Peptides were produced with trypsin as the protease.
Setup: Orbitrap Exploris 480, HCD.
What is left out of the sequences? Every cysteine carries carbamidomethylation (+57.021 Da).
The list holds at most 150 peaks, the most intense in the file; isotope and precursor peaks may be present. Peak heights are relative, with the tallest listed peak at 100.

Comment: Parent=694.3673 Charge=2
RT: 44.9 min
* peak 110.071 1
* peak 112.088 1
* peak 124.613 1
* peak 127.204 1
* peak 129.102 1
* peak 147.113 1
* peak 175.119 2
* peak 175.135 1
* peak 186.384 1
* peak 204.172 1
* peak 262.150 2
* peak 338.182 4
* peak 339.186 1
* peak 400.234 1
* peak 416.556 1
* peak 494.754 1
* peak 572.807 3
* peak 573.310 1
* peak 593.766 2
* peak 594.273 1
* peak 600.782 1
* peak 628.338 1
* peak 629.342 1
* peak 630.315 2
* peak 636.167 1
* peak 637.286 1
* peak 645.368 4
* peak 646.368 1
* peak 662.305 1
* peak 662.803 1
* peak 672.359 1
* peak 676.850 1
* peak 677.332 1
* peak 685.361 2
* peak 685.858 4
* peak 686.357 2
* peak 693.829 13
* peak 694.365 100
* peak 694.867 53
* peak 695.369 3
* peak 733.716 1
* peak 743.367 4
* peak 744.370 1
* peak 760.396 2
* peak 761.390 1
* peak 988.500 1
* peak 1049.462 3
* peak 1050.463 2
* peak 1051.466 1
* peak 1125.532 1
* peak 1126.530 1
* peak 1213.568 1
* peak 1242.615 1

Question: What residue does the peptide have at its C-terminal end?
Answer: Arginine, written R.

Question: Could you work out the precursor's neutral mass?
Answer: Neutral mass = 2 × (m/z − 1.00728) = 1386.720 Da.

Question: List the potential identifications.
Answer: KDRIDDALNATR
Assignment confidence: 99%

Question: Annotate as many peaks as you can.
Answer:
R-NH3 immonium: 112.088
y1+: 175.119
b3+: 400.234
y9++: 494.754
y10++: 572.807
y10++ iso1: 573.310
b5+: 628.338
b5+ iso1: 629.342
y11++: 630.315
y6+: 645.368
y6+ iso1: 646.368
parent-H2O++: 685.361
parent-NH3++: 685.858
parent-NH3++ iso1: 686.357
parent++: 694.365
parent++ iso1: 694.867
parent++ iso2: 695.369
b6+: 743.367
b6+ iso1: 744.370
y7+: 760.396
y9+: 988.500
y11-NH3+: 1242.615

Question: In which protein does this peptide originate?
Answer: Chaperonin GroEL 1 (groEL1, Q1MKX4, Rhizobium johnstonii), residues 393 to 404; it is shared, with other genes numbering 4.

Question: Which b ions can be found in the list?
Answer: b3, b5 and b6.

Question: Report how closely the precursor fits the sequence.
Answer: Expected m/z 694.3680; deviation -1.1 ppm.

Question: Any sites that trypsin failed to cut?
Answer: 2 left uncut: after K1 and R3.